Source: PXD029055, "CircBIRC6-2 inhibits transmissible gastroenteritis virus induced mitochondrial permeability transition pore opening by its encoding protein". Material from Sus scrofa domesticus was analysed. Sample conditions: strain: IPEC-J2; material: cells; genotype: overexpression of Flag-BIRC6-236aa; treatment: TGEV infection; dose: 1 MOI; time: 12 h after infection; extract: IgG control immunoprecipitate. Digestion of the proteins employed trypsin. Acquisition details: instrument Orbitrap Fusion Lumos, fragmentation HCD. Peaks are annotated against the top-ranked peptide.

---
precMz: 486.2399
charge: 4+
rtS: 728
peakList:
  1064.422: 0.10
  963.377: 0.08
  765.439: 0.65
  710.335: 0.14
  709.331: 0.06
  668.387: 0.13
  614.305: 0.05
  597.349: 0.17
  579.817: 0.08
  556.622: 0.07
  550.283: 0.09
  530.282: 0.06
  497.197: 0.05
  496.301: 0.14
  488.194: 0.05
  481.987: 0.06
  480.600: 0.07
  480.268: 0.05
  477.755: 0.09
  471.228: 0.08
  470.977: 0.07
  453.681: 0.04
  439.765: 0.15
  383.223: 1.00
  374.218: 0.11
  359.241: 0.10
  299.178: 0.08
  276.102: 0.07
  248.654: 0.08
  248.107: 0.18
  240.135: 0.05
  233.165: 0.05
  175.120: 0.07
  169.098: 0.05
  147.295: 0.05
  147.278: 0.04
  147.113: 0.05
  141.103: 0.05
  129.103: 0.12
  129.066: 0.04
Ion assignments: {"175.120": "y1 +R", "359.241": "y3 +LA", "496.301": "y4 +H", "248.654": "y4^2+", "597.349": "y5 +T", "299.178": "y5^2+", "668.387": "y6 +A", "765.439": "y7 +P", "383.223": "y7^2+", "439.765": "y8^2+ +L", "614.305": "y16^3+", "276.102": "b2 +TC[+71.0371]", "453.681": "b7^2+", "497.197": "b8^2+ +S", "1064.422": "b9 +A", "374.218": "y7-H2O^2+", "488.194": "b8-H2O^2+", "248.107": "a2", "481.987": "p-NH3^4+", "141.103": "internal PA-CO", "169.098": "internal PA"}
Possible identities:
1. TC[+71.0371]EKEEDSALPATHLAR [0.85]
Modifications: propionamide on C2; Elemental formula: C80H132N24O30S; Cleavages seen: 11 of 16; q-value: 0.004; Observed mass: 1940.930 Da; Order not shown by the fragments: E3-D7, L15-A16